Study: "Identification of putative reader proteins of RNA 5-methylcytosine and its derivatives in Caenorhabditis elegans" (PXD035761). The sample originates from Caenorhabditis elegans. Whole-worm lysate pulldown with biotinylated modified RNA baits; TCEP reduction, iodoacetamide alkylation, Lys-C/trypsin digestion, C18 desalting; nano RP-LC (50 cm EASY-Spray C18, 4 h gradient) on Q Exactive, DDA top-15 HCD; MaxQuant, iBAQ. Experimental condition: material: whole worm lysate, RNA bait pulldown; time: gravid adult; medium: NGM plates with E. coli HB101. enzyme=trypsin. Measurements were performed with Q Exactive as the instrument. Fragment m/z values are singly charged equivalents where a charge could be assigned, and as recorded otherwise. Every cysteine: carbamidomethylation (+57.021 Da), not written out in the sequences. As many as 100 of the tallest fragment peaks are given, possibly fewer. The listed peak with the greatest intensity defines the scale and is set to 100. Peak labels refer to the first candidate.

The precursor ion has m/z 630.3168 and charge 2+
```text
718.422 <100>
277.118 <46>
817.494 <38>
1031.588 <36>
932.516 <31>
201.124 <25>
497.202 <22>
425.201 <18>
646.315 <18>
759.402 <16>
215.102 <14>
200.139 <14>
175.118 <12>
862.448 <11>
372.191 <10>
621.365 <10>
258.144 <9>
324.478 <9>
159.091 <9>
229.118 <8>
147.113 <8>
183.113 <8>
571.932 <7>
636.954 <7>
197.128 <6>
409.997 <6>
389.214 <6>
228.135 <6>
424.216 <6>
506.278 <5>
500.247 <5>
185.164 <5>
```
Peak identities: 147.11: y1 +K, 389.21: y3 +NQ, 646.32: y5 +EQ, 759.40: y6 +I, 372.19: b3 +(pyro)-QLF, 258.14: y2-NH3, 500.25: y4-NH3, 197.13: a2
Best candidate: (pyro)-QLFEIEQNQK (prob. 99%)
Modified residues: cyclisation to pyroglutamate on the N-terminus | Calculated mass: 1258.6194 Da | Share of listed intensity explained: 15% | Bonds covered: 5 of 9 | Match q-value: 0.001 | Species: Caenorhabditis elegans | Neutral mass: 1258.619 Da